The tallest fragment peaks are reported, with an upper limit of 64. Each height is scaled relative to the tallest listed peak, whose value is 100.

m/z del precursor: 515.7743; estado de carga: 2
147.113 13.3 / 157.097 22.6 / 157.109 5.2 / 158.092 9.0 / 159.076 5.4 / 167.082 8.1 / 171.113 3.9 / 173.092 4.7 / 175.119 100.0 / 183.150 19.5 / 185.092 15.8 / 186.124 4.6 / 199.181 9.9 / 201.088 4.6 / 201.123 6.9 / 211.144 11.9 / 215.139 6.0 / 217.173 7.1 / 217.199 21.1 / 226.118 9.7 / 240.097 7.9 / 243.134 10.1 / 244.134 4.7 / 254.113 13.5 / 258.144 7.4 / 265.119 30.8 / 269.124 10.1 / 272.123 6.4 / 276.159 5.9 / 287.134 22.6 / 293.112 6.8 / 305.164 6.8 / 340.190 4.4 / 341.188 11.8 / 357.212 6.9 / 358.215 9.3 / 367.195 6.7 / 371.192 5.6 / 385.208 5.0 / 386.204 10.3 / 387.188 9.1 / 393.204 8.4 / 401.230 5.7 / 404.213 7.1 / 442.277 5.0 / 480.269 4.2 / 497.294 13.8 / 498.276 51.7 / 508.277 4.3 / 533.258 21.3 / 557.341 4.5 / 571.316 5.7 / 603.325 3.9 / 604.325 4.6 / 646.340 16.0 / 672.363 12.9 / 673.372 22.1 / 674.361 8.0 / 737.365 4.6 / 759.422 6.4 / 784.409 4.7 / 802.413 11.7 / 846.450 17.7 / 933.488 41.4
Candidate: PSSLIEQEK [probable, 90%]
Chemical formula: C44H75N11O17; Calculated monoisotopic mass: 1029.5342 Da; Residues whose order the peaks leave open: none
Fragment assignments:
147.11: y1
157.10: a2
167.08: b2-H2O
185.09: b2
254.11: b3-H2O
258.14: y2-H2O
272.12: b3
276.16: y2
357.21: a4
367.20: b4-H2O
371.19: internal-IEQ
385.21: b4
386.20: y3-H2O
387.19: y3-NH3
404.21: y3
533.26: y4
646.34: y5
759.42: y6
846.45: y7
933.49: y8

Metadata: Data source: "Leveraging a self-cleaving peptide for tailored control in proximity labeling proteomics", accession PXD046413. Sample origin: Homo sapiens. Sample conditions: material: cells; extract: streptavidin pull-down of biotinylated proteins. The protease used was trypsin. Instrument = Q Exactive HF. The software merged each recognised isotope cluster into one peak at charge 1.